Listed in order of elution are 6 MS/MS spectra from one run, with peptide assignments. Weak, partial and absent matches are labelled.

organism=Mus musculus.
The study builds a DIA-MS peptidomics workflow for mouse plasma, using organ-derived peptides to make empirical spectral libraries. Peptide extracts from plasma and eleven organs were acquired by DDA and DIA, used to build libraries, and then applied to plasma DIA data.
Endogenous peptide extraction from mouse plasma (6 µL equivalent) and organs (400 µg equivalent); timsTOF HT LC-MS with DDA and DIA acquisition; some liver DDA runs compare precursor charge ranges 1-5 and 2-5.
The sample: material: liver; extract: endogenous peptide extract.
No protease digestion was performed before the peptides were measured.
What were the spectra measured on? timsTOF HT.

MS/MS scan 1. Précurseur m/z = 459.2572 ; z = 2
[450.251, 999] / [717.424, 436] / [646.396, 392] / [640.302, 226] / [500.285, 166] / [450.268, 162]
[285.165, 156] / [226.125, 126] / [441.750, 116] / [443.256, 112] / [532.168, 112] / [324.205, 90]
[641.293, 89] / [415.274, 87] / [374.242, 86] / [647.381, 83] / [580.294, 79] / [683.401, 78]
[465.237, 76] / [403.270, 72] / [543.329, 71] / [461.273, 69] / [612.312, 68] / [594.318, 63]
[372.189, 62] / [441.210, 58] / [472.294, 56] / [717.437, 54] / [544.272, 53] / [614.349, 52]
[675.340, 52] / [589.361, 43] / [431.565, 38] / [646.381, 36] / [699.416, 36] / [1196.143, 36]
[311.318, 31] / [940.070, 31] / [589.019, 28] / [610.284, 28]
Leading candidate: EAAGKSNLK [secure, 98%]
Assigned peaks: 374.242: y3 +NLK; 461.273: y4 +S; 589.361: y5 +K; 646.381: y6 +G; 717.424: y7 +A; 544.272: b6; 443.256: y4-H2O; 699.416: y7-H2O; 640.302: b7-H2O; 641.293: b7-NH3; 450.251: p-H2O(2+)

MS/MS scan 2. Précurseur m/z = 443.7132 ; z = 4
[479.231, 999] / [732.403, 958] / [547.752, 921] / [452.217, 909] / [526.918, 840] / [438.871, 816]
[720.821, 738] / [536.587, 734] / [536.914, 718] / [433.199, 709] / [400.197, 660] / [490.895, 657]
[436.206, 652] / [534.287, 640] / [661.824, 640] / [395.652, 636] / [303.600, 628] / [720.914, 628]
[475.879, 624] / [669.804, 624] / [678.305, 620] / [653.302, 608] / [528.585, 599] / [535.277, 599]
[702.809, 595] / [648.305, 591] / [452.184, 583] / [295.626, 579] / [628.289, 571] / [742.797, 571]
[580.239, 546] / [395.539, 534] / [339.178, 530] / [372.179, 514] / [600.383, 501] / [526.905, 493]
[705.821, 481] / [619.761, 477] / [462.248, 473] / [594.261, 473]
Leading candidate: GAAAYSLSQSTGQDSCIL [uncertain, 50%]
Assigned peaks: 678.305: y6

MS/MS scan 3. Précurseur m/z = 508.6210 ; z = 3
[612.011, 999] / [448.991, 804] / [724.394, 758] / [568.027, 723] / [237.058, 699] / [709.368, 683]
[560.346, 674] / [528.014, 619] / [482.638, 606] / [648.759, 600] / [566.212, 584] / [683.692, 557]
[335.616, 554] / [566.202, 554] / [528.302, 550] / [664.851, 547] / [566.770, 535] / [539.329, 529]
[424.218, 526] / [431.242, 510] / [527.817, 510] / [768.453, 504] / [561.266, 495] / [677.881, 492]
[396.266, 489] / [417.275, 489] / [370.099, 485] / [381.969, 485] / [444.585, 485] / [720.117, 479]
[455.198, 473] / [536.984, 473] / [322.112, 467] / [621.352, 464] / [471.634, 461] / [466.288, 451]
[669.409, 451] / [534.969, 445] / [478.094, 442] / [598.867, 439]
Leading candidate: unknown

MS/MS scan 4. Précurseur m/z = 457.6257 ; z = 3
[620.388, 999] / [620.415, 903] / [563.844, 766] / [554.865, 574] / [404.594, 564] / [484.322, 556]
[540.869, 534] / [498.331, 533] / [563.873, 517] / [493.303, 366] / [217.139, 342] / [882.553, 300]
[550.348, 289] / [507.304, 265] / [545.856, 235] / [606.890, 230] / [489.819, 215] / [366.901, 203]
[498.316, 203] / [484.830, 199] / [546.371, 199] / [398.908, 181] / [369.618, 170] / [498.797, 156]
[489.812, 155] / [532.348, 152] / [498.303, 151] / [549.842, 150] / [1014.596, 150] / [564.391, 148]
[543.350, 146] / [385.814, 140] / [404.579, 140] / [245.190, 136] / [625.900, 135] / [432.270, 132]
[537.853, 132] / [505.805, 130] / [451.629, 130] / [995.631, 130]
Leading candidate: MLQKREKVLLL [probable, 95%]
Assigned peaks: 245.190: y2 +LL; 563.873: y9(2+); 620.415: y10(2+) +L; 507.304: b8(2+); 563.844: b9(2+) +L; 620.388: b10(2+) +L; 554.865: y9-H2O(2+); 498.303: b8-H2O(2+); 217.139: a2

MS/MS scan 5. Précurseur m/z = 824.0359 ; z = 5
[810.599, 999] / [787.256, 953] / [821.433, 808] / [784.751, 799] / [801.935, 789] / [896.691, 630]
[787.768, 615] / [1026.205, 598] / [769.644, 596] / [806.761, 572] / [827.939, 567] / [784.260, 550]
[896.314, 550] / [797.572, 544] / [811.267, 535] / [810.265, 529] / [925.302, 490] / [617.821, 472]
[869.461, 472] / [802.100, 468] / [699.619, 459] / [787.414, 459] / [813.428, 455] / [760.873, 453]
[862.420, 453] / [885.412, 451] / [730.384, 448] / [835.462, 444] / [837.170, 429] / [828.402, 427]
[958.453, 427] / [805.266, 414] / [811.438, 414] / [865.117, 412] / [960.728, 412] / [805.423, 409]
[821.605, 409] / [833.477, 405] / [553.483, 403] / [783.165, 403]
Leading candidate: no peptide assigned

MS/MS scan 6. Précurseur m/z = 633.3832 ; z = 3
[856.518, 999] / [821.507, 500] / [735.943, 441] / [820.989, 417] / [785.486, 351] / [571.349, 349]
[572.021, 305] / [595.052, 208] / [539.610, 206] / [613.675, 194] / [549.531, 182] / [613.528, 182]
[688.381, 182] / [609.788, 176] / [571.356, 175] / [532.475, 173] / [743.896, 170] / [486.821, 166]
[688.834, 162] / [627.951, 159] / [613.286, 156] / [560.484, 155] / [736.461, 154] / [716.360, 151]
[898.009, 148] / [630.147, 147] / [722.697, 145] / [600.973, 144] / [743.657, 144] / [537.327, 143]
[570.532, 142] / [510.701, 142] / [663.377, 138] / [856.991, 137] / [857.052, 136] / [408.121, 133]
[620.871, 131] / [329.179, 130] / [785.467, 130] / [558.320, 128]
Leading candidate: SVAAVAAQKTGRPIRFIL [uncertain, 60%]
Assigned peaks: 735.943: y13(2+); 785.486: y14(2+) +V; 820.989: y15(2+) +A; 856.518: y16(2+) +A; 571.349: y16(3+); 329.179: b4